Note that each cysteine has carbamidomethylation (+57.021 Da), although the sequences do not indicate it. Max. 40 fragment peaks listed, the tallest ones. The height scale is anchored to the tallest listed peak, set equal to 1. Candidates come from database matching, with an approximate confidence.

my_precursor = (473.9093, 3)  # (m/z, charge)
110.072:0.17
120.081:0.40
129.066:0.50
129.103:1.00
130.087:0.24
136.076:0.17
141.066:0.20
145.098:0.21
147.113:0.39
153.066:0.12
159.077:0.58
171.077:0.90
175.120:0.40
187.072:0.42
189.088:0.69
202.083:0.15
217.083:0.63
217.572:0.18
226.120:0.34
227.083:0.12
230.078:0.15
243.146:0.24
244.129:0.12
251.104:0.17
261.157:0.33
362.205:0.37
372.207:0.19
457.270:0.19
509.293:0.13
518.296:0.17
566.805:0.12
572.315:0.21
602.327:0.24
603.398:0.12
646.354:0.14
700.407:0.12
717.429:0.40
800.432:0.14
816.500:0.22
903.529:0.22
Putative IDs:
  TDADNSVNKLTNK | 0.99
Formula: C57H98N18O24
Precursor error: +4.2 ppm
Bond coverage: 9 of 12
Protein match: Laminin subunit alpha-3 (LAMA3, Q16787)
Position in protein: 2333-2345
Taxon: Homo sapiens
Measured neutral mass: 1418.706 Da
Specificity: one end was not made by the enzyme
Peak annotations: 129.103 (y1-H2O), 130.087 (y1-NH3), 147.113 (y1), 189.088 (a2), 217.083 (b2), 243.146 (y2-H2O), 244.129 (y2-NH3), 261.157 (y2), 362.205 (y3), 509.293 (y9 2+), 566.805 (y10 2+), 602.327 (y11 2+), 700.407 (y6-NH3), 717.429 (y6), 816.500 (y7), 903.529 (y8)

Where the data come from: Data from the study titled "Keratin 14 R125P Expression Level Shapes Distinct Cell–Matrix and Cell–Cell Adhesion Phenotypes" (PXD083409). The sample was prepared from Homo sapiens. Sample conditions: material: integrin adhesion complexes from keratinocytes; time: 72 h culture; extract: DTBP-crosslinked integrin adhesion complex isolation, in-gel trypsin digestion. Proteins were proteolysed with trypsin. The measurements were made on Q Exactive HF.